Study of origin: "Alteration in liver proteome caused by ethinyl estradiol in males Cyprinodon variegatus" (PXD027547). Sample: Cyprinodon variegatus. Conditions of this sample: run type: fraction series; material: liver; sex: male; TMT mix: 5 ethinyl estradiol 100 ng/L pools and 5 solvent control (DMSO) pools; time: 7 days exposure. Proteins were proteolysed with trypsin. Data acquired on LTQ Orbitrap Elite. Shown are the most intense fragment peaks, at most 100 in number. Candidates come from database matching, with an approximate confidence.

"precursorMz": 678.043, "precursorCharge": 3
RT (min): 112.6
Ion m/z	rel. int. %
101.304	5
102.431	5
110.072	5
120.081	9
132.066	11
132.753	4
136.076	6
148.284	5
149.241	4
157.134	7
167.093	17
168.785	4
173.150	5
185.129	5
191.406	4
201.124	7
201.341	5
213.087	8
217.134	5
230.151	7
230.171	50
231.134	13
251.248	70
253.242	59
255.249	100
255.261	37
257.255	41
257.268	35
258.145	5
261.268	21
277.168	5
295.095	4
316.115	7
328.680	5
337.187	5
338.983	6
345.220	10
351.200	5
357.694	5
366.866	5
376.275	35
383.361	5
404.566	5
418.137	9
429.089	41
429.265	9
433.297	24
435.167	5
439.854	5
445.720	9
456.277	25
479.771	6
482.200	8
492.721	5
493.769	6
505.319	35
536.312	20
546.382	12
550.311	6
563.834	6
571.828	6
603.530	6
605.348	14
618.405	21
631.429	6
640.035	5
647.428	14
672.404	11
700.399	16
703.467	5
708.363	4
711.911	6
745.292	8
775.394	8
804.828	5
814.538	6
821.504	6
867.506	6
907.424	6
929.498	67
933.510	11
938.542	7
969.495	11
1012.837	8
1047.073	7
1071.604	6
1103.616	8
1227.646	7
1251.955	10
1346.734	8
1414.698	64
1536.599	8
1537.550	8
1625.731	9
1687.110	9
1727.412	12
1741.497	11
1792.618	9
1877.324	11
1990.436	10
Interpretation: (+229.16)-SRPFPDGLAEDIEK(+229.16) (90%)
PTMs: a TMT 6/10/11-plex tag on the N-terminus and a TMT 6/10/11-plex tag on K14; Formula: C85[13C]8H148N20[15N]2O28; Calculated mass: 2031.1043 Da; Share of listed intensity explained: 28%; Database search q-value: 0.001; From protein: Eukaryotic translation elongation factor 2b (A0A3Q2DAR4); Observed mass: 2031.107 Da; Residues whose order the peaks leave open: S1-D6, A9-D11
Fragment matches:
mz,ion
376.275,y1
505.319,y2
618.405,y3
933.510,y6
1103.616,y8
929.498,b6
493.769,b7²⁺
550.311,b8²⁺
1414.698,b11
456.277,b2-NH3
277.168,b3-NH3²⁺
700.399,b4-NH3
969.495,b7-NH3
316.115,internal AED
120.081,F immonium
230.171,intact tag